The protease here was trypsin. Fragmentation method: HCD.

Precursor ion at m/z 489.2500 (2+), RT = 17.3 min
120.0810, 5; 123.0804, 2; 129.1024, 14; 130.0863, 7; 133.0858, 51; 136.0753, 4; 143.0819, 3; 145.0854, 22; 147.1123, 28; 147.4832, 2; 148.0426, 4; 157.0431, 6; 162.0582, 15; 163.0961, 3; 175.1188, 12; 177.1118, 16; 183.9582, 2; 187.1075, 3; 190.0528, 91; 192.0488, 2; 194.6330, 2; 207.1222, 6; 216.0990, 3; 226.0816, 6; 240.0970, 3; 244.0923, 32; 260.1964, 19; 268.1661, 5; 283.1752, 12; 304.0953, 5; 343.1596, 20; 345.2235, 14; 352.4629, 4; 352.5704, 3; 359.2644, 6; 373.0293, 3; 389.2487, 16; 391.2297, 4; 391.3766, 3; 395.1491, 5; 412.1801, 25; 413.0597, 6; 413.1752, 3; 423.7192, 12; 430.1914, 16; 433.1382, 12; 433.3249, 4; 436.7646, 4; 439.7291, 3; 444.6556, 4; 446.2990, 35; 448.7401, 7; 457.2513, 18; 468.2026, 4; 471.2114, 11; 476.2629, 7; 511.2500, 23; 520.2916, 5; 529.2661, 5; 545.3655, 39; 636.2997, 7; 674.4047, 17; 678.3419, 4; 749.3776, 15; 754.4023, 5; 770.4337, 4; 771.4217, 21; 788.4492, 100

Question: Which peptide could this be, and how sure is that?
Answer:
1. [Acetyl]-M[Oxidation]NEVSVIK, 0.99

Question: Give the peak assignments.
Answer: 129.10 = y1-18 | 130.09 = y1-17 | 147.11 = y1 | 162.06 = a1 | 187.11 = internal VS | 190.05 = b1 | 216.10 = internal NE-28 | 226.08 = internal NE-18 | 240.10 = b2-64 | 244.09 = internal NE | 260.20 = y2 | 304.10 = b2 | 343.16 = internal NEV | 359.26 = y3 | 430.19 = internal NEVS | 433.14 = b3 | 446.30 = y4 | 457.25 = precursor-64^2+ | 545.37 = y5 | 674.40 = y6 | 770.43 = y7-18 | 771.42 = y7-17 | 788.45 = y7